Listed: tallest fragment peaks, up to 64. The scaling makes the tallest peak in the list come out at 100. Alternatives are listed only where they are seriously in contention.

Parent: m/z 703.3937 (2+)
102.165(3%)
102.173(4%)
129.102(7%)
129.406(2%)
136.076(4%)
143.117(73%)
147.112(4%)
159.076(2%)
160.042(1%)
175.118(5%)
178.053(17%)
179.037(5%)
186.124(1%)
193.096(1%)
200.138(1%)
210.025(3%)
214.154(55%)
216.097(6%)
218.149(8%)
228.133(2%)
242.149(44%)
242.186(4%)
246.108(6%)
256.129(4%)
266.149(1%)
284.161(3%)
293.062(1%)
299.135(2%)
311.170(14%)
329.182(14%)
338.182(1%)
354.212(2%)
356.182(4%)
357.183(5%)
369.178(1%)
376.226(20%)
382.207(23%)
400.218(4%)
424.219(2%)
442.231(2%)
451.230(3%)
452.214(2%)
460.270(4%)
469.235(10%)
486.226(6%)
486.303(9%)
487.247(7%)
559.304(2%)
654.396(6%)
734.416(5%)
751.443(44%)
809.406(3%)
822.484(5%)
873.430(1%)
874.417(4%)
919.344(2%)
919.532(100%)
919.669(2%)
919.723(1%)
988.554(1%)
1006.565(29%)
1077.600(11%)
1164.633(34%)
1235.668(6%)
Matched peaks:
- 175.118: y1
- 486.303: y4
- 654.396: y6
- 751.443: y7
- 376.226: y7++
- 822.484: y8
- 919.532: y9
- 460.270: y9++
- 1006.565: y10
- 1077.600: y11
- 1164.633: y12
- 1235.668: y13
- 242.149: b2
- 329.182: b3
- 400.218: b4
- 487.247: b5
- 734.416: y7-NH3
- 988.554: y10-H2O
- 311.170: b3-H2O
- 382.207: b4-H2O
- 469.235: b5-H2O
- 143.117: a1
- 214.154: a2
- 159.076: int(AS)
- 246.108: int(SAS)
- 256.129: int(ASP)
- 266.149: int(PAP)
Peptide: [+57.0215]-LASASPAPPAPITR (0.85)
Modifications: carbamidomethylation on the N-terminus | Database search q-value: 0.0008

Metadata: The study covers Dictyostelium discoideum and Salmonella enterica subsp. enterica serovar Typhimurium str. 14028S. Sample details: fraction: gel slice 1. Digestion enzyme: trypsin. The peptide ions were fragmented by HCD; the mass spectrometer was Q Exactive.